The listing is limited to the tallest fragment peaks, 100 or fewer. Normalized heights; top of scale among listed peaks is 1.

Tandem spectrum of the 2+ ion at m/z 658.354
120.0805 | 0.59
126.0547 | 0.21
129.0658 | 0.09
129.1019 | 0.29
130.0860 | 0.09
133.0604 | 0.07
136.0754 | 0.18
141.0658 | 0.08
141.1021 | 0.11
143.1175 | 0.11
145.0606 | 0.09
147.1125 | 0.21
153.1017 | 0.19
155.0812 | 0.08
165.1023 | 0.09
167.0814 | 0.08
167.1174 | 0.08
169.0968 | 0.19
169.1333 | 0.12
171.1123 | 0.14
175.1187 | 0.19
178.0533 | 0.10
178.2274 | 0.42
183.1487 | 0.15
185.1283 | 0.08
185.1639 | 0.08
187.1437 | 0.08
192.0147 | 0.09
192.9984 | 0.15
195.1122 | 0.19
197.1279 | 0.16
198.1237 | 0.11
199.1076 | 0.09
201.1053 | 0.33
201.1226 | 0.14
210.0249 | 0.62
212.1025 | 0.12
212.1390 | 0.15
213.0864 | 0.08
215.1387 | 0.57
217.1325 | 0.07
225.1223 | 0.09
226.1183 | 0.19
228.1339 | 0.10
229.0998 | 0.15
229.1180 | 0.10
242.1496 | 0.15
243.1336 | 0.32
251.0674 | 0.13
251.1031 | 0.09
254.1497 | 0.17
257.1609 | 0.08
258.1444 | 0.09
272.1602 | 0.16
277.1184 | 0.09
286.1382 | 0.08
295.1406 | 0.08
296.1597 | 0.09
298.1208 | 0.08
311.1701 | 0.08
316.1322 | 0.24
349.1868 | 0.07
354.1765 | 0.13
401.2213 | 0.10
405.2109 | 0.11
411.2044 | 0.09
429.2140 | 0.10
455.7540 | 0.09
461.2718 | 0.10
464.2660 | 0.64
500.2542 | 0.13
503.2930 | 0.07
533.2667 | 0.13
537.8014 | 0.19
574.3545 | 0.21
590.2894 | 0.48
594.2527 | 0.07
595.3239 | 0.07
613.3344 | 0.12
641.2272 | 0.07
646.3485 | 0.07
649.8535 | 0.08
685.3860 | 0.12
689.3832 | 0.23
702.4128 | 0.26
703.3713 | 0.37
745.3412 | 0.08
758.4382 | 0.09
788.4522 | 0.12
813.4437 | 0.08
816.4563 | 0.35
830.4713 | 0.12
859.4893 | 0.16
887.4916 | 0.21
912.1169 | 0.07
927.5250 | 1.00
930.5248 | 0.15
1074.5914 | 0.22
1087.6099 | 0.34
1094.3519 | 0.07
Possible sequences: {"PMSLALLGGAGNSK": "secure, 99%"}
Theoretical neutral mass: 1314.6966 Da
Cleavage: one end was not made by the enzyme
Stretches of unproven order: P1-M2, G9-A10, G11-S13
Annotation: 129.1019 (y1-H2O), 130.0860 (y1-NH3), 147.1125 (y1), 201.1053 (a2), 228.1339 (internal LGG), 229.0998 (b2), 254.1497 (internal SLA-H2O), 272.1602 (internal SLA), 298.1208 (b3-H2O), 316.1322 (b3), 401.2213 (a4), 405.2109 (y4), 411.2044 (b4-H2O), 429.2140 (b4), 500.2542 (b5), 533.2667 (y6), 590.2894 (y7), 595.3239 (b6-H2O), 613.3344 (b6), 703.3713 (y8), 816.4563 (y9), 887.4916 (y10), 1087.6099 (y12)

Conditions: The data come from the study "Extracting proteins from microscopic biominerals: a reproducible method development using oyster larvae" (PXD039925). Organism: Magallana hongkongensis. Sample details: material: larval shell; time: larva. Digestion: trypsin. Mass spectrometer: Orbitrap Fusion Lumos. Fragmentation method: HCD.